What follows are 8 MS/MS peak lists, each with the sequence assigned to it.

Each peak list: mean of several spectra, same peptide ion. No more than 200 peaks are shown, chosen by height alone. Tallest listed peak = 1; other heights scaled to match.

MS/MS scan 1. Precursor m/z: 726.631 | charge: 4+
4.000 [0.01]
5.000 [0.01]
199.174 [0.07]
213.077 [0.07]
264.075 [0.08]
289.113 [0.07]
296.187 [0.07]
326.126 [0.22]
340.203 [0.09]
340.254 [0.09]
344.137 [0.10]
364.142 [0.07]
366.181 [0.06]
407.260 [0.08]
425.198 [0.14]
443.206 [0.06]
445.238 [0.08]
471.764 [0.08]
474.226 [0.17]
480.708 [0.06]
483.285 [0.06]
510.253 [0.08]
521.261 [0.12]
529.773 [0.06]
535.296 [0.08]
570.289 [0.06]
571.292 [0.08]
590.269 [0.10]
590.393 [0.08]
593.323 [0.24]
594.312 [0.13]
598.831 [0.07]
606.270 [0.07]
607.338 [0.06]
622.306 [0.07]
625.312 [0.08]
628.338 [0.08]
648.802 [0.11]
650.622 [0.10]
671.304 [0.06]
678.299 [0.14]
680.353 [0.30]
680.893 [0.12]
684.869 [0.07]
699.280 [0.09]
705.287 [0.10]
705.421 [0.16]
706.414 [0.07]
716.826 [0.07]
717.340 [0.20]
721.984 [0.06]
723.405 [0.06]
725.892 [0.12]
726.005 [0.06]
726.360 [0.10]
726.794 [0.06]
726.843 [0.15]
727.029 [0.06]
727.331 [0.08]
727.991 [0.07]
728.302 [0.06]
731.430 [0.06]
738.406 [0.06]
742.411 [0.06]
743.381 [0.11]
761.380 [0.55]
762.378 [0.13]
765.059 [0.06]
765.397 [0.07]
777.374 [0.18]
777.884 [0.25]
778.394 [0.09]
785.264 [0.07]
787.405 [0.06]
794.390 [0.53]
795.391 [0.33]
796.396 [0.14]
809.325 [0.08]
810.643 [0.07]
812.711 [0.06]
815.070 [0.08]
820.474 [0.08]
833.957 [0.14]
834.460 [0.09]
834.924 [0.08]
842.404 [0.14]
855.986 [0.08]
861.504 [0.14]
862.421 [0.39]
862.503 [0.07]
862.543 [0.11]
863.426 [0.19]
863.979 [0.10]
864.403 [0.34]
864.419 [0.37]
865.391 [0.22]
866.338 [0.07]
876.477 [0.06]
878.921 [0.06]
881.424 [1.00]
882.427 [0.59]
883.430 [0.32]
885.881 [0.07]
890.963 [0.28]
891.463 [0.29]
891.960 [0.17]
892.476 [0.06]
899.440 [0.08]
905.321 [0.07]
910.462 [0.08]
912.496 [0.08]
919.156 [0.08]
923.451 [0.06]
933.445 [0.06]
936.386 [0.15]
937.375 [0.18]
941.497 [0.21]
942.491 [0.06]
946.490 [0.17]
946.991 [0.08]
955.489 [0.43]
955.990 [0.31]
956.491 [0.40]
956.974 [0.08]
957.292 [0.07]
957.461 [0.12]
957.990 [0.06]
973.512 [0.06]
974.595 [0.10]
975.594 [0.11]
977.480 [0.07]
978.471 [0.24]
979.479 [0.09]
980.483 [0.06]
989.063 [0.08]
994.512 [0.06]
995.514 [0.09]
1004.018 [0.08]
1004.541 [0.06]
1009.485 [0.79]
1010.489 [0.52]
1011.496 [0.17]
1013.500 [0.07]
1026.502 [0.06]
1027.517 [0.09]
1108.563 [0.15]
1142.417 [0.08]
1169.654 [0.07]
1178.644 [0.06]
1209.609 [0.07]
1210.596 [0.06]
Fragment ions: 407.26 [y3 +LFK]; 593.32 [y5 +GE]; 680.35 [y6 +S]; 794.39 [y7 +N]; 881.42 [y8 +S]; 994.51 [y9 +L]; 340.25 [b3 +ILL]; 590.39 [b5 +IH]; 705.42 [b6 +D]; 861.50 [b8 +GV]; 974.60 [b9 +I]; 680.89 [b12++ +KEE]; 890.96 [b16++]; 594.31 [b16+++]; 955.49 [b17++ +E]; 777.37 [y7-NH3]; 864.40 [y8-NH3]; 977.48 [y9-NH3]; 946.49 [b17-H2O++]; 199.17 [a2]; 289.11 [SNS internal]; 364.14 [TFD internal]; 706.41 [b6 isotope]; 795.39 [y7 isotope]; 796.40 [y7 2nd isotope]; 862.50 [b8 isotope]; 882.43 [y8 isotope]; 883.43 [y8 2nd isotope]; 891.46 [b16++ isotope]; 891.96 [b16++ 2nd isotope]; 892.48 [b16++ 3rd isotope]; 946.99 [b17-H2O++ isotope]; 955.99 [b17++ isotope]; 956.49 [b17++ 2nd isotope]; 975.59 [b9 isotope]
Best candidate: ILLIHDGVIKEEGTFDELSNSGELFK
Probability: 0.99
Other possibilities: none close
Calculated mass: 2902.4964 Da

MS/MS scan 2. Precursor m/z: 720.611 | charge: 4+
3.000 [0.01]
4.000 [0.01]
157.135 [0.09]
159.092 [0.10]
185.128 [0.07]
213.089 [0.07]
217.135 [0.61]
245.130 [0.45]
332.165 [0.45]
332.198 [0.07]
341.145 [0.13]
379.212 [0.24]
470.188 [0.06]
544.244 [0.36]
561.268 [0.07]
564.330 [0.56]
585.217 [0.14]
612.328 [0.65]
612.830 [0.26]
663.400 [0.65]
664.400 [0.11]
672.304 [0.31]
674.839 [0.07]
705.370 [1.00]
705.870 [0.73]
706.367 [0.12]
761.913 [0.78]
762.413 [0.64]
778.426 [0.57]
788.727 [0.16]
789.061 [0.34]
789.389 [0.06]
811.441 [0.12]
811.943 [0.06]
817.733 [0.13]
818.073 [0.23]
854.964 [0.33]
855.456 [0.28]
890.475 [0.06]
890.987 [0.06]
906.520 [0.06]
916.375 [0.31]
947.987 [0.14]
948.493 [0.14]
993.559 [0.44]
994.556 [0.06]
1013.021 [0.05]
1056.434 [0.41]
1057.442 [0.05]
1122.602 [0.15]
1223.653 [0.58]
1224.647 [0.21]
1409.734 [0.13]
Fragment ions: 379.21 [y3 +GFR]; 564.33 [y5 +GK]; 663.40 [y6 +V]; 332.20 [y6++]; 778.43 [y7 +D]; 906.52 [y8 +K]; 993.56 [y9 +S]; 1122.60 [y10 +E]; 1223.65 [y11 +T]; 612.33 [y11++]; 1409.73 [y12 +W]; 705.37 [y12++]; 761.91 [y13++ +L]; 811.44 [y14++ +V]; 854.96 [y15++ +S]; 890.48 [y16++ +A]; 947.99 [y17++ +D]; 788.73 [y21+++]; 817.73 [y22+++ +S]; 185.13 [b2 +LA]; 157.14 [a2]; 213.09 [PD internal]; 217.14 [PF-CO internal]; 245.13 [PF internal]; 332.17 [PFS internal]; 341.15 [PDQ internal]; 470.19 [PDQE internal]; 544.24 [PFSPD internal]; 585.22 [PDQED internal]; 672.30 [PFSPDQ internal]; 159.09 [W immonium]; 612.83 [y11++ isotope]; 664.40 [y6 isotope]; 705.87 [y12++ isotope]; 706.37 [y12++ 2nd isotope]; 762.41 [y13++ isotope]; 789.06 [y21+++ isotope]; 789.39 [y21+++ 2nd isotope]; 811.94 [y14++ isotope]; 818.07 [y22+++ isotope]; 855.46 [y15++ isotope]; 890.99 [y16++ isotope]; 948.49 [y17++ isotope]; 994.56 [y9 isotope]; 1224.65 [y11 isotope]
Best candidate: LAPFSPDQEDASVLWTESKDVGKGFR
Probability: 0.99
Other possibilities: none close
Calculated mass: 2878.4137 Da

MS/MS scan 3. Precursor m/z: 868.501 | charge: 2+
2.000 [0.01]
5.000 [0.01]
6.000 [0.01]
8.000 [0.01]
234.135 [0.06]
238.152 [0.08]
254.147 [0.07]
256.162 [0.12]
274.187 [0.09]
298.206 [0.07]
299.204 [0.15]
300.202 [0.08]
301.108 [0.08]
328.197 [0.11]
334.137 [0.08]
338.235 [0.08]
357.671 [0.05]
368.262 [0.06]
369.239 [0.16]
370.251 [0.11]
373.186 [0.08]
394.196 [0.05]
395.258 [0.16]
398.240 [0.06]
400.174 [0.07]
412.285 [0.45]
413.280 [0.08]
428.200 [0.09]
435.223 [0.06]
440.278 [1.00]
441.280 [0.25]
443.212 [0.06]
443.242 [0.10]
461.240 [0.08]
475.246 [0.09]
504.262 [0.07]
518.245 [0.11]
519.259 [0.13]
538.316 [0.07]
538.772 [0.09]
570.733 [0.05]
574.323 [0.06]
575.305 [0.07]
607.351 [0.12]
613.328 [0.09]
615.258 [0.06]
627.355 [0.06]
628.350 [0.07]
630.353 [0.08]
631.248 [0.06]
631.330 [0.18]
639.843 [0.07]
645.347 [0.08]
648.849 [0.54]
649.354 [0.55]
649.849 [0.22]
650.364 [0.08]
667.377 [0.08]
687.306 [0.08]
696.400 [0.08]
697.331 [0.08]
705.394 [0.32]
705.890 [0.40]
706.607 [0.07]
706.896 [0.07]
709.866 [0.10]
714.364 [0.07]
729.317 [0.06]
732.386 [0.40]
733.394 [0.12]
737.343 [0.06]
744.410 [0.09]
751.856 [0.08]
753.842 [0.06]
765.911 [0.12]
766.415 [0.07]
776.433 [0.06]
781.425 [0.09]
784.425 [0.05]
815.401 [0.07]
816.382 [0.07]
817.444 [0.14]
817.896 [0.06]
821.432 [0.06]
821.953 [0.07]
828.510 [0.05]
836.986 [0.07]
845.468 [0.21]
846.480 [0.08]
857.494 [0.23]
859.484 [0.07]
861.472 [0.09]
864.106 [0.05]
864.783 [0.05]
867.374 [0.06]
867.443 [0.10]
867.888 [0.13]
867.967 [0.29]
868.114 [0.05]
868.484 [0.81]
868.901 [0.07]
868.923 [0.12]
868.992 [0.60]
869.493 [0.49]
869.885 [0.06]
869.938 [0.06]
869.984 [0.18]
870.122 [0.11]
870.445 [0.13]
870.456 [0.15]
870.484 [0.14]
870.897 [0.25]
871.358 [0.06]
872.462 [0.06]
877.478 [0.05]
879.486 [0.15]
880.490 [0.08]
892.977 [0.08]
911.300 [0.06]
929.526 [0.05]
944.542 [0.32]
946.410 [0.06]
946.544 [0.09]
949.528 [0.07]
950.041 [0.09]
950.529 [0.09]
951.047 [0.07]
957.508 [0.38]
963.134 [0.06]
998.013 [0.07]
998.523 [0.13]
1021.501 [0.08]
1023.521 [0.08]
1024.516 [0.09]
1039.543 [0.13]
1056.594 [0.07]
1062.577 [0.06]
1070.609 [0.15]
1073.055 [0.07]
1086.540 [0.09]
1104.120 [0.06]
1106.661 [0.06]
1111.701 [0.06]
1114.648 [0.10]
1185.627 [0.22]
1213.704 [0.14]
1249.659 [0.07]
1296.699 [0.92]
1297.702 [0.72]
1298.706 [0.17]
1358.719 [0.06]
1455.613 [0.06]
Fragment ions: 274.19 [y2 +VR]; 518.25 [y4 +EN[+0.9840]]; 631.33 [y5 +L]; 744.41 [y6 +L]; 857.49 [y7 +L]; 1070.61 [y10 +GGV]; 1296.70 [y12 +PE]; 648.85 [y12++]; 705.39 [y13++ +L]; 776.43 [y15++ +AA]; 256.16 [b3 +LAA]; 440.28 [b5 +AL]; 879.49 [b10]; 613.33 [y5-H2O]; 639.84 [y12-H2O++]; 696.40 [y13-H2O++]; 732.39 [y14-NH3++]; 238.15 [b3-H2O]; 861.47 [b10-H2O]; 412.29 [a5]; 859.48 [p-H2O++]; 868.48 [p++]; 441.28 [b5 isotope]; 649.35 [y12++ isotope]; 649.85 [y12++ 2nd isotope]; 705.89 [y13++ isotope]; 868.99 [p++ isotope]; 869.49 [p++ 2nd isotope]; 869.98 [p++ 3rd isotope]; 880.49 [b10 isotope]; 1297.70 [y12 isotope]; 1298.71 [y12 2nd isotope]
Best candidate: LAAALPEGGVLLLEN[+0.9840]VR
Probability: 0.99
Other possibilities: none close
Calculated mass: 1734.9880 Da

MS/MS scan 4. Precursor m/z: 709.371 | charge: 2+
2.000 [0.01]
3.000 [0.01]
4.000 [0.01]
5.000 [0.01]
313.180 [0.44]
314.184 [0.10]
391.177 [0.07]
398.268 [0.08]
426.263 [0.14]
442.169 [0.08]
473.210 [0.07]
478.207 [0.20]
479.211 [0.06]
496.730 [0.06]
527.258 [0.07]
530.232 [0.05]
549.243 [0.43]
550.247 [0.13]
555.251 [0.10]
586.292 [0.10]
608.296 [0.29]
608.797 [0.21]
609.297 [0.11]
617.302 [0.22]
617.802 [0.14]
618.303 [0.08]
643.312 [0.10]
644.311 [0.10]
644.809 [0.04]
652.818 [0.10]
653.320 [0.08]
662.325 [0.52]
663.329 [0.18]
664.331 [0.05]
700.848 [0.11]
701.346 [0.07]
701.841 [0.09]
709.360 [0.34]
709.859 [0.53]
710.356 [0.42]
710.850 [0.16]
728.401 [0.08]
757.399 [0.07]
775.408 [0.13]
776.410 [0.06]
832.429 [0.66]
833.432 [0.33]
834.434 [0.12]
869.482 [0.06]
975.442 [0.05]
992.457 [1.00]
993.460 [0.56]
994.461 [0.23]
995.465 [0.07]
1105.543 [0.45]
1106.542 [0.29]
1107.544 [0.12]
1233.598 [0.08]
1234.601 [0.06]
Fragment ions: 391.18 [y3 +DEK]; 478.21 [y4 +S]; 549.24 [y5 +A]; 662.33 [y6 +I]; 775.41 [y7 +I]; 832.43 [y8 +G]; 992.46 [y9 +C[+57.0215]]; 496.73 [y9++]; 1105.54 [y10 +I]; 1233.60 [y11 +Q]; 617.30 [y11++]; 652.82 [y12++ +A]; 313.18 [b3 +LAQ]; 426.26 [b4 +I]; 586.29 [b5 +C[+57.0215]]; 643.31 [b6 +G]; 869.48 [b8 +II]; 757.40 [y7-H2O]; 608.30 [y11-H2O++]; 398.27 [a4]; 700.85 [p-NH3++]; 709.36 [p++]; 473.21 [AQIC[+57.0215] internal]; 314.18 [b3 isotope]; 479.21 [y4 isotope]; 550.25 [y5 isotope]; 608.80 [y11-H2O++ isotope]; 609.30 [y11-H2O++ 2nd isotope]; 617.80 [y11++ isotope]; 618.30 [y11++ 2nd isotope]; 653.32 [y12++ isotope]; 663.33 [y6 isotope]; 664.33 [y6 2nd isotope]; 701.35 [p-NH3++ isotope]; 701.84 [p-NH3++ 2nd isotope]; 709.86 [p++ isotope]; 710.36 [p++ 2nd isotope]; 710.85 [p++ 3rd isotope]; 776.41 [y7 isotope]; 833.43 [y8 isotope]; 834.43 [y8 2nd isotope]; 993.46 [y9 isotope]; 994.46 [y9 2nd isotope]; 995.47 [y9 3rd isotope]; 1106.54 [y10 isotope]; 1107.54 [y10 2nd isotope]; 1234.60 [y11 isotope]
Best candidate: LAQIC[+57.0215]GIIASDEK
Probability: 0.99
Other possibilities: none close
Calculated mass: 1416.7283 Da

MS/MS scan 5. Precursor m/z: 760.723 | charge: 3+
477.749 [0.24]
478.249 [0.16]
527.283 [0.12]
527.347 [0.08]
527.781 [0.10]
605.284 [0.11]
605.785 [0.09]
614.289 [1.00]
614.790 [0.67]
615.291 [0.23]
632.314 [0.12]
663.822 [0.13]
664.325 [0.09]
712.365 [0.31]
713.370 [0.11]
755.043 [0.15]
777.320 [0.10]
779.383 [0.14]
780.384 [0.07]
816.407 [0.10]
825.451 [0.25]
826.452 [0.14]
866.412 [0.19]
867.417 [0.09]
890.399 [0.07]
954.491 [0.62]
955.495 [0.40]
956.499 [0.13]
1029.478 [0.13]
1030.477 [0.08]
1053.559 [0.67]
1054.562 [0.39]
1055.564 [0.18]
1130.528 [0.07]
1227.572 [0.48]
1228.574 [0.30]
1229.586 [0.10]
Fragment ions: 632.31 [y5]; 779.38 [y6 +F]; 866.41 [y7 +S]; 1029.48 [y8 +Y]; 1130.53 [y9 +T]; 1227.57 [y10 +P]; 614.29 [y10++]; 663.82 [y11++ +V]; 712.37 [b7]; 825.45 [b8 +L]; 954.49 [b9 +E]; 477.75 [b9++]; 1053.56 [b10 +V]; 527.28 [b10++]; 605.28 [y10-H2O++]; 755.04 [p-NH3+++]; 478.25 [b9++ isotope]; 527.78 [b10++ isotope]; 605.79 [y10-H2O++ isotope]; 614.79 [y10++ isotope]; 615.29 [y10++ 2nd isotope]; 664.33 [y11++ isotope]; 713.37 [b7 isotope]; 780.38 [y6 isotope]; 826.45 [b8 isotope]; 867.42 [y7 isotope]; 955.50 [b9 isotope]; 956.50 [b9 2nd isotope]; 1030.48 [y8 isotope]; 1054.56 [b10 isotope]; 1055.56 [b10 2nd isotope]; 1228.57 [y10 isotope]; 1229.59 [y10 2nd isotope]
Best candidate: KGPAPFNLEVPTYSFLEENK
Probability: 0.90
Other possibilities: none close
Calculated mass: 2279.1474 Da
Protein's organism: Zea mays

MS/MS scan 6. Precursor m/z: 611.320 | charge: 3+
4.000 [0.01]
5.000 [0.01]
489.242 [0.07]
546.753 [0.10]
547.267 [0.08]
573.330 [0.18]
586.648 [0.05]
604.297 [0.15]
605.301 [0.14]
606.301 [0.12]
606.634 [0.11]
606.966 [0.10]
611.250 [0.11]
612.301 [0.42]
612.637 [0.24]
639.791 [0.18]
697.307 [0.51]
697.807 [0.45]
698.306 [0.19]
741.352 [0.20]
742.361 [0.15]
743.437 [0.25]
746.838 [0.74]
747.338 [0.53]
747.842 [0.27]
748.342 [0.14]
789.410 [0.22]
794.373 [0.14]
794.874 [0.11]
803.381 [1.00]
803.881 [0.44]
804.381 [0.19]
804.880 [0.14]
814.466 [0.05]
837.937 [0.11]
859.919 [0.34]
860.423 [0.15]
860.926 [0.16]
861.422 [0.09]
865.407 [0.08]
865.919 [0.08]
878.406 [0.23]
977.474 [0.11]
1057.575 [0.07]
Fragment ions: 604.30 [y6]; 741.35 [y7 +H]; 878.41 [y8 +H]; 977.47 [y9 +V]; 489.24 [y9++]; 546.75 [y10++ +D]; 639.79 [y11++ +W]; 697.31 [y12++ +D]; 746.84 [y13++ +V]; 803.38 [y14++ +I]; 859.92 [y15++ +L]; 794.37 [y14-H2O++]; 697.81 [y12++ isotope]; 698.31 [y12++ 2nd isotope]; 742.36 [y7 isotope]; 747.34 [y13++ isotope]; 747.84 [y13++ 2nd isotope]; 748.34 [y13++ 3rd isotope]; 794.87 [y14-H2O++ isotope]; 803.88 [y14++ isotope]; 804.38 [y14++ 2nd isotope]; 804.88 [y14++ 3rd isotope]; 860.42 [y15++ isotope]; 860.93 [y15++ 2nd isotope]; 861.42 [y15++ 3rd isotope]
Best candidate: ILIVDWDVHHGNGTQK
Probability: 0.99
Other possibilities: none close
Calculated mass: 1830.9377 Da

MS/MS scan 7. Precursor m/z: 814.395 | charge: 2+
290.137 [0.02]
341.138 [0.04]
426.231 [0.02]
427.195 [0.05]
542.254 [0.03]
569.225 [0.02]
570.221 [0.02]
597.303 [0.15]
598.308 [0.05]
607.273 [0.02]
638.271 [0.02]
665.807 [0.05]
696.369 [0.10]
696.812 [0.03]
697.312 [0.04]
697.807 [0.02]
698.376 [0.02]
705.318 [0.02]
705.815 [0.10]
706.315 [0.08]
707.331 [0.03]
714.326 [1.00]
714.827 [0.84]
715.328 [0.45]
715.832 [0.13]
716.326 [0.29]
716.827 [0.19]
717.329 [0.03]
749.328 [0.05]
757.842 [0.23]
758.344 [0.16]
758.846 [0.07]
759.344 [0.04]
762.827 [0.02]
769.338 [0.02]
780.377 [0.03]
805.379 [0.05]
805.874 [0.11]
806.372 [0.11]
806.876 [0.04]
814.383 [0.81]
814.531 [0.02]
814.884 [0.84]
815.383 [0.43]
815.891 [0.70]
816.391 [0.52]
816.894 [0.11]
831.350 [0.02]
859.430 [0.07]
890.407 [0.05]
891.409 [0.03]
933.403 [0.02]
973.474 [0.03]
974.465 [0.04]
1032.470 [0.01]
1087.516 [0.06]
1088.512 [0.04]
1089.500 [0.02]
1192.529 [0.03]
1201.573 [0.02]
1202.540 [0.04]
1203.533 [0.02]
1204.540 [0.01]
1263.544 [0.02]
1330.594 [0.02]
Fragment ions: 427.20 [y3 +HDR]; 597.30 [y5 +GL]; 696.37 [y6 +V]; 859.43 [y7 +Y]; 973.47 [y8 +N]; 1087.52 [y9 +N]; 1202.54 [y10 +D]; 1330.59 [y11 +Q]; 665.81 [y11++]; 714.33 [y12++ +P]; 757.84 [y13++ +S]; 426.23 [b4]; 769.34 [b7 +DNN]; 1201.57 [b11]; 705.32 [y12-H2O++]; 705.82 [y12-NH3++]; 749.33 [y13-NH3++]; 638.27 [b6-NH3]; 805.38 [p-H2O++]; 805.87 [p-NH3++]; 814.38 [p++]; 341.14 [PQD internal]; 569.23 [PQDNN internal]; 598.31 [y5 isotope]; 706.32 [y12-NH3++ isotope]; 714.83 [y12++ isotope]; 715.33 [y12++ 2nd isotope]; 715.83 [y12++ 3rd isotope]; 758.34 [y13++ isotope]; 758.85 [y13++ 2nd isotope]; 759.34 [y13++ 3rd isotope]; 806.37 [p-NH3++ isotope]; 806.88 [p-NH3++ 2nd isotope]; 814.88 [p++ isotope]; 815.38 [p++ 2nd isotope]; 815.89 [p++ 3rd isotope]; 1088.51 [y9 isotope]; 1089.50 [y9 2nd isotope]; 1203.53 [y10 isotope]; 1204.54 [y10 2nd isotope]
Best candidate: ISPQDNNYVGLHDR
Probability: 0.99
Other possibilities: none close
Calculated mass: 1626.7750 Da

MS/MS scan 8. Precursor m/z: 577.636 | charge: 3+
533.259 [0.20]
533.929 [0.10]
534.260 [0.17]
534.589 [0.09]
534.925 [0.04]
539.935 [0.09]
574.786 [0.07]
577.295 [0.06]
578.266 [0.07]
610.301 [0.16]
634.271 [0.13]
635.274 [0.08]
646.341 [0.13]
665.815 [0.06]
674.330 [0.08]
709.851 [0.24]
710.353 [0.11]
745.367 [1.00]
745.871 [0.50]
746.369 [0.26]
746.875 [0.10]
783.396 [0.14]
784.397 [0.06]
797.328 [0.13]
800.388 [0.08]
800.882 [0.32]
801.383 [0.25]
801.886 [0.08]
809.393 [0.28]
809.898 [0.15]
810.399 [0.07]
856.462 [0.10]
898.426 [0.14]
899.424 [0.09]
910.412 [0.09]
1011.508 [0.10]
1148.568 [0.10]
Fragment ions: 533.26 [y4]; 646.34 [y5 +L]; 783.40 [y6 +H]; 898.43 [y7 +D]; 1011.51 [y8 +L]; 1148.57 [y9 +H]; 574.79 [y9++]; 610.30 [y10++ +A]; 674.33 [y11++ +Q]; 709.85 [y12++ +A]; 745.37 [y13++ +A]; 809.39 [y14++ +Q]; 539.94 [y14+++]; 665.82 [y11-NH3++]; 800.39 [y14-H2O++]; 800.88 [y14-NH3++]; 710.35 [y12++ isotope]; 745.87 [y13++ isotope]; 746.37 [y13++ 2nd isotope]; 746.88 [y13++ 3rd isotope]; 784.40 [y6 isotope]; 801.38 [y14-NH3++ isotope]; 801.89 [y14-NH3++ 2nd isotope]; 809.90 [y14++ isotope]; 810.40 [y14++ 2nd isotope]; 899.42 [y7 isotope]
Best candidate: IQAAQAHLDHLTQER
Probability: 0.99
Other possibilities: none close
Calculated mass: 1729.8860 Da

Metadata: Organism of origin: Zea mays. Acquired with CID fragmentation.